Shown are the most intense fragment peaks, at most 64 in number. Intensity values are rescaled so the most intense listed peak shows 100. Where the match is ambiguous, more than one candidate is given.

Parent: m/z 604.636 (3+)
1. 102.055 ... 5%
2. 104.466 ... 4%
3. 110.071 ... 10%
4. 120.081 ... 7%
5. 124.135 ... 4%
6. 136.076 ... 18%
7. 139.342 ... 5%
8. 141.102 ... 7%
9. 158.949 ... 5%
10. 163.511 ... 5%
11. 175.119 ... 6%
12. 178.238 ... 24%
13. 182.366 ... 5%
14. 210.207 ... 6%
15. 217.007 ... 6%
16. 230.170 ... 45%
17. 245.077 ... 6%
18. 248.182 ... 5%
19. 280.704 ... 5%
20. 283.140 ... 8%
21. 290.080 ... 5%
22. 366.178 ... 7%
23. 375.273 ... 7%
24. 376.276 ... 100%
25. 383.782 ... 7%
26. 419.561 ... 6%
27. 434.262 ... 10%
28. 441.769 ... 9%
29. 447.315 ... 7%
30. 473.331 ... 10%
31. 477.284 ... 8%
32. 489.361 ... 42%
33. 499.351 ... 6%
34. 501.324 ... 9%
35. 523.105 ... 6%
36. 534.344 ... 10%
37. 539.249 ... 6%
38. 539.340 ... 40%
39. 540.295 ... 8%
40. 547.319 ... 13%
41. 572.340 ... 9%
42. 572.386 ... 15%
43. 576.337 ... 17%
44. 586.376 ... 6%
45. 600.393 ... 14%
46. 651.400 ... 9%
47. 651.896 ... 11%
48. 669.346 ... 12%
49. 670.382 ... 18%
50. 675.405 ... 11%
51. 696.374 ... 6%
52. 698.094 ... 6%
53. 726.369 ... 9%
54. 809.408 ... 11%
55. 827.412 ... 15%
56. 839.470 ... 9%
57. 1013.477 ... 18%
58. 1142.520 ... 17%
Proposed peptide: [+229.1629]-FYEGTADEMYK[+229.1629]
Probability correct: 0.99
Modifications: a TMT 6/10/11-plex tag on the N-terminus and a TMT 6/10/11-plex tag on K11 | Formula: C77[13C]8H124N14[15N]2O25S | Explained intensity: 45% | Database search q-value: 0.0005 | Source protein: Hydroxyacylglutathione hydrolase, mitochondrial (IGFALS, A0ABI7WDT4) | Protein positions: 193-203 | Protein's organism: Felis catus | Order taken from the database: F1-Y2, A6-D7
Assigned peaks:
ion	m/z
y1	376.28
y2	539.34
y3	670.38
b2	540.30
b3	669.35
b4	726.37
b5	827.41
b7	1013.48
b8	1142.52
b5-H2O	809.41
E immonium	102.06
F immonium	120.08
Y immonium	136.08
intact tag	230.17

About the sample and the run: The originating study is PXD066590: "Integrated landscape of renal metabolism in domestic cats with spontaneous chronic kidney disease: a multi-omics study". Taxonomy: Felis catus. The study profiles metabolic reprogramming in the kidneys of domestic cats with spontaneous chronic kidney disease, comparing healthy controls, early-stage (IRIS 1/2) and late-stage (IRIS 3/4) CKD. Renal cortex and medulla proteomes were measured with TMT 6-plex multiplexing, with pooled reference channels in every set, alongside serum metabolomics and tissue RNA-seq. Conditions of this sample: material: kidney medulla. Digestion was done with trypsin. Recorded on Orbitrap Fusion Lumos.